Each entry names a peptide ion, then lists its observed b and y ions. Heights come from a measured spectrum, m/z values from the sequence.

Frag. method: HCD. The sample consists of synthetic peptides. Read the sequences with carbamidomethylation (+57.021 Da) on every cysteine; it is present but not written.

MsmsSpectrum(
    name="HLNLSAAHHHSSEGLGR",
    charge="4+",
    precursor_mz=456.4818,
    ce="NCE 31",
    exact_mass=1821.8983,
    mz_array=np.array([173.116, 175.119, 232.140, 251.150, 283.158, 309.664, 345.224, 365.193, 372.848, 373.525, 396.527, 402.246, 402.536, 420.206, 421.709, 422.725, 431.546, 449.217, 474.560, 478.277, 486.911, 490.239, 491.254, 493.568, 531.289, 550.269, 558.768, 559.784, 565.309, 594.287, 603.300, 618.321, 629.805, 636.346, 673.321, 705.353, 707.383, 729.863, 739.848, 786.885, 842.411, 843.427, 844.442, 979.470, 981.501]),
    intensity_array=np.array([18, 123, 315, 543, 70, 53, 123, 561, 88, 88, 193, 999, 175, 53, 228, 70, 53, 53, 35, 543, 18, 473, 298, 53, 456, 70, 315, 175, 158, 298, 35, 736, 386, 193, 403, 579, 245, 70, 35, 53, 526, 193, 228, 245, 88]),
    label=["y3²⁺", "y1", "y2", "b2", "b5²⁺", "y6²⁺", "y3", "b3", "y10³⁺", "b10³⁺", "y11³⁺", "y4", "b11³⁺", "y12³⁺", "y8²⁺", "b8²⁺", "b12³⁺", "y13³⁺", "b13³⁺", "b4", "y14³⁺", "y9²⁺", "b9²⁺", "b14³⁺", "y5", "b16³⁺", "y10²⁺", "b10²⁺", "b5", "y11²⁺", "b11²⁺", "y6", "y12²⁺", "b6", "y13²⁺", "y7", "b7", "y14²⁺", "b14²⁺", "y15²⁺", "y8", "y16²⁺", "b8", "y9", "b9"]
)

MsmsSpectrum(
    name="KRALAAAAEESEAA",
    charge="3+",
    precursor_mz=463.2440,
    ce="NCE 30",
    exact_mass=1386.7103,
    mz_array=np.array([161.092, 306.203, 341.722, 377.240, 441.761, 469.325, 506.283, 540.362, 549.799, 611.399, 614.320, 649.839, 682.436, 753.473, 882.516, 1011.558, 1098.590]),
    intensity_array=np.array([999, 45, 136, 340, 806, 45, 988, 148, 840, 216, 829, 125, 397, 431, 363, 216, 34]),
    label=["y2", "b6²⁺", "b7²⁺", "b8²⁺", "b9²⁺", "b4", "b10²⁺", "b5", "b11²⁺", "b6", "b12²⁺", "b13²⁺", "b7", "b8", "b9", "b10", "b11"]
)

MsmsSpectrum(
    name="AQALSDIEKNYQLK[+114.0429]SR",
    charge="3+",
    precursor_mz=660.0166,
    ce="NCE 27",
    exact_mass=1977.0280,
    mz_array=np.array([136.074, 175.119, 200.103, 262.151, 271.140, 384.224, 504.289, 575.820, 617.373, 640.341, 696.883, 745.432, 754.397, 797.913, 854.455, 889.973, 1022.538, 1150.633]),
    intensity_array=np.array([80, 40, 280, 30, 230, 40, 40, 60, 70, 60, 70, 60, 100, 420, 340, 999, 100, 30]),
    label=["immonium Y", "y1", "b2", "y2", "b3", "b4", "y3", "y8²⁺", "y4", "y9²⁺", "y10²⁺", "y5", "y11²⁺", "y12²⁺", "y13²⁺", "y14²⁺", "y7", "y8"]
)

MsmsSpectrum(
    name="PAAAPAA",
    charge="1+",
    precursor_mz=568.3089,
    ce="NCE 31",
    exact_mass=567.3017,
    mz_array=np.array([161.092, 169.097, 240.134, 311.171, 329.182, 400.219, 408.224, 479.261]),
    intensity_array=np.array([40, 529, 659, 180, 999, 160, 160, 210]),
    label=["y2", "b2", "b3", "b4", "y4", "y5", "b5", "b6"]
)

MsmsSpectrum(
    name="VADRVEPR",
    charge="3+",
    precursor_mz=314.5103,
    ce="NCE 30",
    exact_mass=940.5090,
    mz_array=np.array([171.113, 175.119, 272.172, 328.696, 386.209, 401.214, 421.728, 442.241, 500.283]),
    intensity_array=np.array([20, 390, 999, 290, 170, 40, 919, 40, 120]),
    label=["b2", "y1", "y2", "y5²⁺", "y6²⁺", "y3", "y7²⁺", "b4", "y4"]
)

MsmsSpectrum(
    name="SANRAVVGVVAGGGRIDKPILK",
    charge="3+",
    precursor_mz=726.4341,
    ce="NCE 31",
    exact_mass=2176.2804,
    mz_array=np.array([147.113, 260.197, 378.212, 427.746, 470.334, 477.280, 598.429, 676.381, 698.394, 740.454, 755.416, 790.437, 854.484, 953.553, 959.553, 1016.095]),
    intensity_array=np.array([357, 500, 143, 214, 214, 143, 285, 71, 143, 71, 428, 999, 999, 143, 428, 285]),
    label=["y1", "y2", "b8²⁺", "b9²⁺", "y4", "b10²⁺", "y5", "b15²⁺", "b7", "y15²⁺", "b8", "b17²⁺", "b9", "b10", "b20²⁺", "b21²⁺"]
)

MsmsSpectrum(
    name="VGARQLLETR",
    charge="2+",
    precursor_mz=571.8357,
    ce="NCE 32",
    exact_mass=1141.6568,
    mz_array=np.array([157.097, 175.119, 276.167, 384.235, 405.209, 484.780, 518.293, 625.378, 631.377, 738.462, 759.436, 867.505, 968.552, 986.574]),
    intensity_array=np.array([50, 270, 999, 90, 60, 20, 90, 60, 80, 160, 160, 769, 100, 40]),
    label=["b2", "y1", "y2", "b4", "y3", "b9²⁺", "y4", "b6", "y5", "b7", "y6", "b8", "b9", "y8"]
)

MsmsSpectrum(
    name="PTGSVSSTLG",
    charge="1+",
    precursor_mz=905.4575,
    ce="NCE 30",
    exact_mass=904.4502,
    mz_array=np.array([199.108, 256.129, 343.161, 442.230, 529.262, 830.425]),
    intensity_array=np.array([210, 310, 999, 629, 480, 180]),
    label=["b2", "b3", "b4", "b5", "b6", "b9"]
)

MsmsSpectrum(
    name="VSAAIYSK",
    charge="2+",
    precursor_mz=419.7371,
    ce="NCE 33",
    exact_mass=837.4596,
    mz_array=np.array([147.113, 187.108, 234.145, 258.145, 329.182, 397.208, 510.292, 581.329, 652.366, 739.398]),
    intensity_array=np.array([519, 310, 649, 70, 20, 999, 370, 350, 509, 869]),
    label=["y1", "b2", "y2", "b3", "b4", "y3", "y4", "y5", "y6", "y7"]
)

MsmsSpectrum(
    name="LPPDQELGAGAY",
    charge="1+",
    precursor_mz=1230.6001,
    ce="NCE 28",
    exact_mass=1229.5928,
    mz_array=np.array([211.144, 308.197, 310.140, 423.224, 438.198, 551.282, 680.325, 793.409, 808.384, 850.430, 921.468, 978.489, 1020.463, 1049.526, 1117.516]),
    intensity_array=np.array([100, 20, 80, 20, 180, 210, 639, 629, 280, 250, 689, 220, 210, 549, 999]),
    label=["b2", "b3", "y3", "b4", "y5", "y6", "y7", "b7", "y8", "b8", "b9", "b10", "y10", "b11", "y11"]
)

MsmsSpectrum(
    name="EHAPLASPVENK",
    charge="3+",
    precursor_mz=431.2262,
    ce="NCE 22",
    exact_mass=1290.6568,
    mz_array=np.array([147.113, 261.156, 267.109, 293.663, 310.164, 337.179, 338.146, 353.680, 390.198, 402.206, 435.199, 489.267, 548.283, 586.320, 619.320, 673.352, 706.352, 744.389]),
    intensity_array=np.array([58, 96, 77, 903, 58, 327, 154, 115, 96, 38, 38, 154, 269, 999, 653, 211, 173, 77]),
    label=["y1", "y2", "b2", "y5²⁺", "b6²⁺", "y6²⁺", "b3", "b7²⁺", "y3", "b8²⁺", "b4", "y4", "b5", "y5", "b6", "y6", "b7", "y7"]
)

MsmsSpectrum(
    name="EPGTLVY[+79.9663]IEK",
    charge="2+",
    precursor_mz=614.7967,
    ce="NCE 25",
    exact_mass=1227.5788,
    mz_array=np.array([147.113, 276.155, 389.239, 422.714, 473.238, 501.749, 550.275, 632.269, 731.338, 844.422, 945.469, 1002.491]),
    intensity_array=np.array([100, 80, 110, 90, 30, 70, 110, 689, 999, 569, 40, 190]),
    label=["y1", "y2", "y3", "y6²⁺", "y7²⁺", "y8²⁺", "y9²⁺", "y4", "y5", "y6", "y7", "y8"]
)